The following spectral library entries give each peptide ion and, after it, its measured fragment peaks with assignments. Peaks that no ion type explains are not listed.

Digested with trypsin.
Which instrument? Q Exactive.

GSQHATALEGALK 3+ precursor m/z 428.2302
mz=129.102, y=1000, ion=y1-H2O; mz=147.113, y=594, ion=y1; mz=388.255, y=479, ion=y4; mz=517.298, y=385, ion=y5; mz=130.086, y=346, ion=y1-NH3
mz=260.197, y=328, ion=y2; mz=258.109, y=265, ion=internal EGA; mz=499.287, y=228, ion=y5-H2O; mz=564.255, y=205, ion=b6-H2O; mz=653.296, y=201, ion=b7
mz=635.288, y=199, ion=b7-H2O; mz=410.178, y=114, ion=b4; mz=582.265, y=100, ion=b6
Certainty: 0.99

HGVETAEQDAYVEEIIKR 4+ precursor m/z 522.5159
mz=136.076, y=1000, ion=Imm-Y; mz=787.466, y=660, ion=y6; mz=175.119, y=555, ion=y1; mz=506.236, y=452, ion=b5-H2O; mz=886.534, y=393, ion=y7
mz=658.427, y=322, ion=y5; mz=595.282, y=294, ion=b6; mz=235.144, y=277, ion=internal YV-CO; mz=195.089, y=264, ion=b2; mz=201.123, y=232, ion=internal VE-CO
mz=529.383, y=231, ion=y4; mz=423.198, y=227, ion=b4; mz=294.155, y=207, ion=b3; mz=524.245, y=207, ion=b5; mz=577.270, y=184, ion=b6-H2O
mz=229.118, y=177, ion=internal VE; mz=276.145, y=159, ion=b3-H2O; mz=416.303, y=156, ion=y3; mz=724.326, y=128, ion=b7; mz=1049.605, y=123, ion=y8
mz=259.092, y=121, ion=internal EE; mz=263.139, y=118, ion=internal YV
Certainty: 0.99

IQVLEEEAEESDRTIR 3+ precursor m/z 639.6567
mz=242.150, y=1000, ion=b2; mz=838.410, y=842, ion=y14++; mz=788.875, y=669, ion=y13++; mz=175.119, y=592, ion=y1; mz=732.334, y=339, ion=y12++
mz=225.123, y=309, ion=b2-NH3; mz=545.352, y=290, ion=y4; mz=667.813, y=278, ion=y11++; mz=538.770, y=259, ion=y9++; mz=341.219, y=221, ion=b3
mz=893.925, y=215, ion=y15-NH3++; mz=185.165, y=208, ion=internal VL-CO; mz=215.139, y=195, ion=internal TI; mz=603.291, y=195, ion=y10++; mz=273.180, y=169, ion=y4++
mz=213.159, y=161, ion=internal VL; mz=259.091, y=147, ion=internal EE; mz=723.330, y=146, ion=y12-H2O++; mz=241.082, y=143, ion=internal EE-H2O; mz=730.387, y=143, ion=y6-NH3
mz=389.252, y=131, ion=y3; mz=438.729, y=129, ion=y7++; mz=859.425, y=119, ion=y7-NH3; mz=1059.511, y=110, ion=y9-NH3
Certainty: 0.99